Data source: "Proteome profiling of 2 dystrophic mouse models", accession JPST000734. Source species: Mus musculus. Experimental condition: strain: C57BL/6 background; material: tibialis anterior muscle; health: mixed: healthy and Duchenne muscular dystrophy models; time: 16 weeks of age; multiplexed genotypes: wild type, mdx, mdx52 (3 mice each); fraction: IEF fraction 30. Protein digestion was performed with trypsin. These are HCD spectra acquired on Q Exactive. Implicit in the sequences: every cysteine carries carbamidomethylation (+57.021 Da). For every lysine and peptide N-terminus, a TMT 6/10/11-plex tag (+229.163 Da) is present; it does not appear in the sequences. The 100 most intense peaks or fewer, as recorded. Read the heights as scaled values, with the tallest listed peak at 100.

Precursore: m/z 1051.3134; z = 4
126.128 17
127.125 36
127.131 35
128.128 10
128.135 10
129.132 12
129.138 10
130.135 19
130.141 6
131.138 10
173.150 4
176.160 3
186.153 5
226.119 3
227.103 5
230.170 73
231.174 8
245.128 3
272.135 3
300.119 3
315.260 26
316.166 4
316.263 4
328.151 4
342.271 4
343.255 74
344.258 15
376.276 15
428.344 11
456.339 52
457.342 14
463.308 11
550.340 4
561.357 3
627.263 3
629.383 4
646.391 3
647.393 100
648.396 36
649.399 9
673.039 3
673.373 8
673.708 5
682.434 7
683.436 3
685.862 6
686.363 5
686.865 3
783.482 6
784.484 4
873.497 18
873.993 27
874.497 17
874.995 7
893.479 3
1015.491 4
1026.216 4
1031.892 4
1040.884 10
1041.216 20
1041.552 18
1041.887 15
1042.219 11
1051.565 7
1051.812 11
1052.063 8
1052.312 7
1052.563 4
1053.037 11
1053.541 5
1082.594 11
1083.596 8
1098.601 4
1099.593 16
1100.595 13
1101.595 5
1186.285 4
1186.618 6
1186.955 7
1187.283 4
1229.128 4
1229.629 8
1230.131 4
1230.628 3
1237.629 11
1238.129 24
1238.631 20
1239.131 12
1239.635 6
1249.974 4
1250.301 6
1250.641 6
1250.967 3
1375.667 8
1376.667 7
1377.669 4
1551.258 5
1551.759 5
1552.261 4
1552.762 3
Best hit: LLPETPSDP(+15.99)FAIW(+15.99)QITDRDYRPQVGVIADPSSK
Certainty: 25%
Close rivals: LLPETP(+15.99)SDPFAIW(+15.99)QITDRDYRPQVGVIADPSSK 5%
The fragments leave the site open.
Measured neutral mass: 4201.224 Da
Annotated peaks for the first candidate: 126.128 reporter ion, 127.125 reporter ion, 127.131 reporter ion, 128.128 reporter ion, 128.135 reporter ion, 129.132 reporter ion, 129.138 reporter ion, 130.135 reporter ion, 130.141 reporter ion, 131.138 reporter ion, 226.119 internal-PQ, 227.103 internal-PE, 230.170 cleaved tag, 231.174 cleaved tag isotope, 272.135 internal-DR, 300.119 internal-PSD, 315.260 a1, 316.166 internal-IW(+15.99), 316.263 a1 isotope, 328.151 internal-PET, 343.255 b1, 344.258 b1 isotope, 376.276 y1, 428.344 a2, 456.339 b2, 457.342 b2 isotope, 463.308 y2, 550.340 y3, 627.263 internal-PETPSD, 629.383 y4-H2O, 647.393 y4, 648.396 y4 isotope, 649.399 y4 2nd isotope, 673.039 y16+++, 673.373 y16+++ isotope, 673.708 y16+++ 2nd isotope, 682.434 b4, 683.436 b4 isotope, 783.482 b5, 784.484 b5 isotope, 873.497 y14++, 873.993 y14++ isotope, 874.497 y14++ 2nd isotope, 874.995 y14++ 3rd isotope, 1040.884 y25+++, 1041.216 y25+++ isotope, 1041.552 y25+++ 2nd isotope, 1041.887 y25+++ 3rd isotope, 1082.594 b8, 1083.596 b8 isotope, 1229.128 b19++, 1229.629 b19++ isotope, 1230.131 b19++ 2nd isotope, 1230.628 b19++ 3rd isotope